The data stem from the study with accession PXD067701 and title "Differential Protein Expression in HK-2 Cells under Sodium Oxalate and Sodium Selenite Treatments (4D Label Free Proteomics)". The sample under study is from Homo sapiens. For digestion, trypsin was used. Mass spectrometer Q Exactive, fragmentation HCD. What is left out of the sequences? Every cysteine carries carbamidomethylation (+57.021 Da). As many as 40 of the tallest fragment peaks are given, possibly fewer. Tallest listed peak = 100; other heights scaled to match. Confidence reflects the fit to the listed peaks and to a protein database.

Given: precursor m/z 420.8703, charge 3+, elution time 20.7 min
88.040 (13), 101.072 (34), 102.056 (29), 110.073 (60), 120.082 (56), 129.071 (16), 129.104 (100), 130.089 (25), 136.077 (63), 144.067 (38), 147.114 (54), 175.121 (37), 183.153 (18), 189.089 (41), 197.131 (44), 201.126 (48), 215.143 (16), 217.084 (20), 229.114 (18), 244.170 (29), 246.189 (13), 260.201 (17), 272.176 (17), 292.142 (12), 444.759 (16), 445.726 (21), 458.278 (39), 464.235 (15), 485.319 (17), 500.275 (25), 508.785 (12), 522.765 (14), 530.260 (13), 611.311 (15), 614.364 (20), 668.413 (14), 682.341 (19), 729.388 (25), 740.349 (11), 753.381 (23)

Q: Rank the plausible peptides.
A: DTPGHAAFSAMR 0.99

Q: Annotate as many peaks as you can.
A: imm. H at 110.073; imm. F at 120.082; a2 at 189.089; y1 at 175.121; y7 at 753.381; y8^2 at 445.726; b2 at 217.084; y6 at 682.341; y5 at 611.311; y4 at 464.235; y10^2 at 522.765; a1 at 88.040; int. PGH at 292.142

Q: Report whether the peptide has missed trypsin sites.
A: None were missed.